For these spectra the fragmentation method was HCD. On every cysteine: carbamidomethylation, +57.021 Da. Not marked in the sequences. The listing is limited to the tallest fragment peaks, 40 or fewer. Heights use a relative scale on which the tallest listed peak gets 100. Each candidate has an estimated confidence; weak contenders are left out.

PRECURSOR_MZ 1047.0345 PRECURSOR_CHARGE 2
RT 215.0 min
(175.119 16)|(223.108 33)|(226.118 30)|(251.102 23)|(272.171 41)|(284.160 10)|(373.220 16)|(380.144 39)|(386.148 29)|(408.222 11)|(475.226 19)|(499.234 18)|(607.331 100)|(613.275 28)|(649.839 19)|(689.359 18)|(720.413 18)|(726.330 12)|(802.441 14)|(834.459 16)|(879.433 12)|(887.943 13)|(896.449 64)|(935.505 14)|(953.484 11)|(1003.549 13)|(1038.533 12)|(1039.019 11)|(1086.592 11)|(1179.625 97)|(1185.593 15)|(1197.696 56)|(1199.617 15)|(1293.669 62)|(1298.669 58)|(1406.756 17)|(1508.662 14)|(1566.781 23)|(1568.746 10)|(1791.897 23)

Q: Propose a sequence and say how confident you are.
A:
1. TSLPQCINPFTNLPHTPR | 0.99

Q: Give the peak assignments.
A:
  175.119 y1
  272.171 y2
  373.220 y3
  607.331 y5
  720.413 y6
  834.459 y7
  935.505 y8
  1179.625 y10
  1293.669 y11
  1406.756 y12
  1566.781 y13
  1791.897 y15
  896.449 y15++
  887.943 y15-NH3++
  284.160 b3-H2O
  226.118 int PQ
  386.148 int PQC
  499.234 int LPQC
  613.275 int PQCIN

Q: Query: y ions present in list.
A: y1, y2, y3, y5, y6, y7, y8, y10, y11, y12, y13 and y15.

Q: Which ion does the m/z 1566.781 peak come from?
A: The identity of the m/z 1566.781 peak is y13: the last 13 residues (CINPFTNLPHTPR), charge 1+.